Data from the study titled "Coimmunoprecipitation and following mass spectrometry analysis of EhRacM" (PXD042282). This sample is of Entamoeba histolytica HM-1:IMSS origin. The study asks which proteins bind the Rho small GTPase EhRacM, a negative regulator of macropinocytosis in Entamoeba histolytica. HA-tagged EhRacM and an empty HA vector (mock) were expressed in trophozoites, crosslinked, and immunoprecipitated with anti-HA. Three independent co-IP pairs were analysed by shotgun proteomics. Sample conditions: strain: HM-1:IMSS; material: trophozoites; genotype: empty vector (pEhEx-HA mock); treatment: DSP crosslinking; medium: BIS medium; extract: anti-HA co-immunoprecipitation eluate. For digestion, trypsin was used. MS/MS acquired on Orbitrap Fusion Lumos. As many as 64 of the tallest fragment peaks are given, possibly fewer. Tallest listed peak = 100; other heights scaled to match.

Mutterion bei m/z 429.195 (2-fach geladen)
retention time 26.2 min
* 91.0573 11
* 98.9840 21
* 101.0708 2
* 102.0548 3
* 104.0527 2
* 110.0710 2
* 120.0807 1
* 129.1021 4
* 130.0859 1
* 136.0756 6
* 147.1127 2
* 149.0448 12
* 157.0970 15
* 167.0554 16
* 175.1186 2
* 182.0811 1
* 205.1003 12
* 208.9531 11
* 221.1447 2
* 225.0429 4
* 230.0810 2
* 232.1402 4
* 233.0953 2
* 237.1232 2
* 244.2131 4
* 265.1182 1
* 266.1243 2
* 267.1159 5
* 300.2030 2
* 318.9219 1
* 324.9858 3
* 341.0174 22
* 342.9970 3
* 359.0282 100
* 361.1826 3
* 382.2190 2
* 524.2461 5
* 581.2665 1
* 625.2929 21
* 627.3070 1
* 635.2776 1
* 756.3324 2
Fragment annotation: 175.1186 (y1 +R); 232.1402 (y2 +G); 361.1826 (y3 +E); 524.2461 (y4 +Y); 625.2929 (y5 +T); 756.3324 (y6 +M); 233.0953 (b2 +TM); 205.1003 (a2); 102.0548 (immonium E); 104.0527 (immonium M); 136.0756 (immonium Y)
Interpretation: TMTYEGR
Match probability: 99%
Mods: none
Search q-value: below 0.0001
Source protein: Sulfotransferase (EHI_140740, C4M3P6)
Residues: 165-171
Organism: Entamoeba histolytica
Precursor neutral mass: 856.375 Da